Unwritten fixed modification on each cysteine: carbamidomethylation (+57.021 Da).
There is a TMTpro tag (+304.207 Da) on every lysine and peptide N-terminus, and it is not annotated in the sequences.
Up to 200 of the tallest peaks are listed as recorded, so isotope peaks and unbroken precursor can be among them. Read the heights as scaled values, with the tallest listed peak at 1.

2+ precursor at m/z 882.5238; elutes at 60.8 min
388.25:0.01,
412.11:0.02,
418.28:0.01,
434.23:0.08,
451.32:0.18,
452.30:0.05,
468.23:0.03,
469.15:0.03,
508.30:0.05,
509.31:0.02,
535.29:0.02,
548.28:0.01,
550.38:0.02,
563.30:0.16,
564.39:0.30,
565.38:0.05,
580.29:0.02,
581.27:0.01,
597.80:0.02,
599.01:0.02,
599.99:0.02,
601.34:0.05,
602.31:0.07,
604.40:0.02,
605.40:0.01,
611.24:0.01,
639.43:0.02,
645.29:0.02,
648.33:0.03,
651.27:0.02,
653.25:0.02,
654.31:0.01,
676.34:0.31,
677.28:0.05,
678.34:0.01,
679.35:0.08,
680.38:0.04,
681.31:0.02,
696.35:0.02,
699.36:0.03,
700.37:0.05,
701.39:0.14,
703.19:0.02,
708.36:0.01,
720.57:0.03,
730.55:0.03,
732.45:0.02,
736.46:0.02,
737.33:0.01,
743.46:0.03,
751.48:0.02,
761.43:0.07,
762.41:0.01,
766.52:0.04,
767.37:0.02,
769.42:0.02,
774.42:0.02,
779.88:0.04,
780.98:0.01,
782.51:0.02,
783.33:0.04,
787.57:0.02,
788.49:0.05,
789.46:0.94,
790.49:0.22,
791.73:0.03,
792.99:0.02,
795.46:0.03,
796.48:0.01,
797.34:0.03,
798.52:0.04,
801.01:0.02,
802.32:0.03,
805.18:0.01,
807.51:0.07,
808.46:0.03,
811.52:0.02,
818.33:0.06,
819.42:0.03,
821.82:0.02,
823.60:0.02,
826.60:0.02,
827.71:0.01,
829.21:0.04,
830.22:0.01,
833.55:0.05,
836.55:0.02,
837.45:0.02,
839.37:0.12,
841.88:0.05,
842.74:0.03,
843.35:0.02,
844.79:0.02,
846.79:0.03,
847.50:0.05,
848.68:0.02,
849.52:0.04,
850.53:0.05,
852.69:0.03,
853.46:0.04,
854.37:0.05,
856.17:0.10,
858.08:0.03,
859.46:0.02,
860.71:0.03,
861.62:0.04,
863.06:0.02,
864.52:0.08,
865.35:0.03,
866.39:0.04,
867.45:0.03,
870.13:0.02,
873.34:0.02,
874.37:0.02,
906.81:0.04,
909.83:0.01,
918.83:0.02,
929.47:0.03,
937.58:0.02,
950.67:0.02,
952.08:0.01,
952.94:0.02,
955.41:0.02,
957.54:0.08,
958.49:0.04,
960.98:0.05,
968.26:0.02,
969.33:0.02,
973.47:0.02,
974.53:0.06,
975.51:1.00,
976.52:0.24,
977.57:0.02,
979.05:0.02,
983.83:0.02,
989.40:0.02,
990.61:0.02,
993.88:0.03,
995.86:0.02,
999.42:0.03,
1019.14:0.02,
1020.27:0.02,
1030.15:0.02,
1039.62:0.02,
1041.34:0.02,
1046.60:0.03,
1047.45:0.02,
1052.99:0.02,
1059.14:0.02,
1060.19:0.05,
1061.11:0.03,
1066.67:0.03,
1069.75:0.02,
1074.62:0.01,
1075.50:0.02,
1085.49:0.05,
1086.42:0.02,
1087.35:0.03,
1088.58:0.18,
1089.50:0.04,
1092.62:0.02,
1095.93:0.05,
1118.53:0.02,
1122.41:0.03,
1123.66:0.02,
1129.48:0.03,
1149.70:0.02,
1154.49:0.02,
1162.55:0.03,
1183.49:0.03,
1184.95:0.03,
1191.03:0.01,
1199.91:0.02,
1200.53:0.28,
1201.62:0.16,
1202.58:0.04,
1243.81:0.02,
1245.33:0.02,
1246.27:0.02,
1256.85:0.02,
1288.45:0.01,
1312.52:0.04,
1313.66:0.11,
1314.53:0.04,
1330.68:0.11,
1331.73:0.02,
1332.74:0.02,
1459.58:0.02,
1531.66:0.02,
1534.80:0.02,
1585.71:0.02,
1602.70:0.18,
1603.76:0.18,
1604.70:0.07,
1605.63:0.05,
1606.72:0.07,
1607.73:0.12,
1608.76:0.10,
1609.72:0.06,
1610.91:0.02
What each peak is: 451.32 y1 | 564.39 y2 | 679.35 y3 | 807.51 y4 | 975.51 y6 | 1088.58 y7 | 1330.68 y9 | 563.30 b2 | 676.34 b3 | 789.46 b4 | 1085.49 b7 | 1200.53 b8 | 1313.66 b9 | 648.33 a3 | 761.43 a4 | 452.30 y1 13C | 565.38 y2 13C | 677.28 b3 13C | 680.38 y3 13C | 790.49 b4 13C | 808.46 y4 13C | 976.52 y6 13C | 1086.42 b7 13C | 1089.50 y7 13C | 1314.53 b9 13C | 1331.73 y9 13C
Top candidate: EELLPAQDIK (secure)
Modified residues: only the fixed ones; Formula: C67[13C]14H136N14[15N]4O24; Precursor error: +0.3 ppm; Intensity explained: 46%; Protein: Complement factor B (CFB, P00751); Taxon: Homo sapiens

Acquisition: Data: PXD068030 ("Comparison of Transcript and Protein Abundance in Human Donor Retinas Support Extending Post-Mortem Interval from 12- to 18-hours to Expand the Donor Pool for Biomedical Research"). This sample is of Homo sapiens origin. Recorded for this sample: material: retina (macular punch inferior to fovea); mixed in multiplex: post-mortem interval 12 h and 18 h, 7 donors; fraction: high pH fraction 22% acetonitrile. enzyme=trypsin. Fragmentation: CID; instrument: Orbitrap Eclipse. Fragment tolerance: 0.5 m/z.